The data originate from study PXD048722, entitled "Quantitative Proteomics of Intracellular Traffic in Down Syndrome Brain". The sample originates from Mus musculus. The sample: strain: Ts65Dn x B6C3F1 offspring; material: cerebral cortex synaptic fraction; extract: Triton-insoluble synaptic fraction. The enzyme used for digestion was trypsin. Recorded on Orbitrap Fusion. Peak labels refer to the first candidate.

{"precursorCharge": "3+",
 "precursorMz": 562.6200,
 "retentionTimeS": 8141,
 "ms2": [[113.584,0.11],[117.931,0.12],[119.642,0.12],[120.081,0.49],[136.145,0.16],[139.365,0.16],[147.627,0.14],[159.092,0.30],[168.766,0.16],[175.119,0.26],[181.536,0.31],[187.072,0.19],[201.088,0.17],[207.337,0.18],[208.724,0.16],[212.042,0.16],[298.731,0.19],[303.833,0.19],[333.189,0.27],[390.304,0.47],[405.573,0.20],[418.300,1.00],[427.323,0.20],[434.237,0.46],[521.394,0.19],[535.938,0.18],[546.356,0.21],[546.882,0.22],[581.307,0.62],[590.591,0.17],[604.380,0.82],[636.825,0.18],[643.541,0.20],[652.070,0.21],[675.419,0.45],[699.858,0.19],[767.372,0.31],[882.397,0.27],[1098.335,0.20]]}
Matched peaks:
175.119,y1 +R
333.189,y3 +SA
434.237,y4 +T
581.307,y5 +F
767.372,y7 +GE
882.397,y8 +D
418.300,b1 +(tmtpro)-L
604.380,b2 +W
675.419,b3 +A
390.304,a1
187.072,internal GE
201.088,internal AE
120.081,imm. F
159.092,imm. W
Likeliest peptide: (tmtpro)-LWAEDGEFTSAR - very strong
Modified residues: a TMTpro tag on the N-terminus
Elemental formula: C69[13C]7H113N17[15N]2O24
Calculated mass: 1684.8381 Da
Intensity explained: 58%
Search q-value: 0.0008
Source protein: PALM2-AKAP2 fusion protein (Pakap, O54931)
Position in protein: 647-658
Protein's organism: Mus musculus